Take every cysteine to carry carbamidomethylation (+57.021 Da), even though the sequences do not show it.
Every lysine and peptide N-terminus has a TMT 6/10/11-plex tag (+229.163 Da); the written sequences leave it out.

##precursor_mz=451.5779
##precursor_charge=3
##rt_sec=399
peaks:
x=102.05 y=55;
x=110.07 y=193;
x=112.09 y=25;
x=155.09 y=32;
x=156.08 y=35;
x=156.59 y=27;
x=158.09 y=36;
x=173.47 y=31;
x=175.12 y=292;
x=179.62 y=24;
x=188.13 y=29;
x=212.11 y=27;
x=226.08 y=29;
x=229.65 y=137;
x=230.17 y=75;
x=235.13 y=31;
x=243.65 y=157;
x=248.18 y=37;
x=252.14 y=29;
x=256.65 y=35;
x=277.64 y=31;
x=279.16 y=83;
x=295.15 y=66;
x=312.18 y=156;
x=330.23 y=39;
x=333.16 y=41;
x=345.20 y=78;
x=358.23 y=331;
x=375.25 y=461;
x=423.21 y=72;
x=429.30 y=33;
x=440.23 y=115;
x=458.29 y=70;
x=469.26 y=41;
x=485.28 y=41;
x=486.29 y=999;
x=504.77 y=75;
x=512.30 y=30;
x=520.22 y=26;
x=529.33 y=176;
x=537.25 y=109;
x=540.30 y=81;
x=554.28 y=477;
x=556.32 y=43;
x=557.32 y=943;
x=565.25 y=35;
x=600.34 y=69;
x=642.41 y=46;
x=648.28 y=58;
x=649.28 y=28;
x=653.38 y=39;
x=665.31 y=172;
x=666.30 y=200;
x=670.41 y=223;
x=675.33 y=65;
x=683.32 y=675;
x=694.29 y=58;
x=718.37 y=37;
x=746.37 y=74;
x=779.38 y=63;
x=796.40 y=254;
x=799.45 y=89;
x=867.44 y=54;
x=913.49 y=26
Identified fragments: 175.12 -> y1; 312.18 -> y2; 156.59 -> y2++; 440.23 -> y3; 554.28 -> y4; 277.64 -> y4++; 683.32 -> y5; 796.40 -> y6; 867.44 -> y7; 358.23 -> b1; 486.29 -> b2; 557.32 -> b3; 670.41 -> b4; 799.45 -> b5; 913.49 -> b6; 158.09 -> y1-NH3; 295.15 -> y2-NH3; 423.21 -> y3-NH3; 212.11 -> y3-NH3++; 537.25 -> y4-NH3; 665.31 -> y5-H2O; 666.30 -> y5-NH3; 333.16 -> y5-H2O++; 779.38 -> y6-NH3; 469.26 -> b2-NH3; 540.30 -> b3-NH3; 653.38 -> b4-NH3; 330.23 -> a1; 458.29 -> a2; 529.33 -> a3; 642.41 -> a4; 102.05 -> imm. E; 110.07 -> imm. H; 112.09 -> imm. R-NH3; 230.17 -> whole tag
Candidate sequences:
  QQALENQHR (confidence 99%)
Mods: only the fixed ones
Calculated monoisotopic mass: 1351.7160 Da
Mass error: -3.0 ppm
Bonds covered: 8 of 8
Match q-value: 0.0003
Protein: t-SNARE coiled-coil homology domain-containing protein (CTHT_0060980, G0SF67)
Residues: 284-292
Protein's organism: Chaetomium thermophilum
Order not shown by the fragments: none

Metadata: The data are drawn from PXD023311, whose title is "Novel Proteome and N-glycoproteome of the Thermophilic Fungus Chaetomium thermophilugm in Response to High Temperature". Organism(s): Thermochaetoides thermophila. Experimental condition: strain: CGMCC 3.17990; material: mycelium; medium: CCM medium; time: 3 days growth; temperature: 30, 50 and 55 °C mixed in one TMT set; fraction: 12. Digestion protease: trypsin. The measurements used Q Exactive Plus as the mass spectrometer and HCD for fragmentation.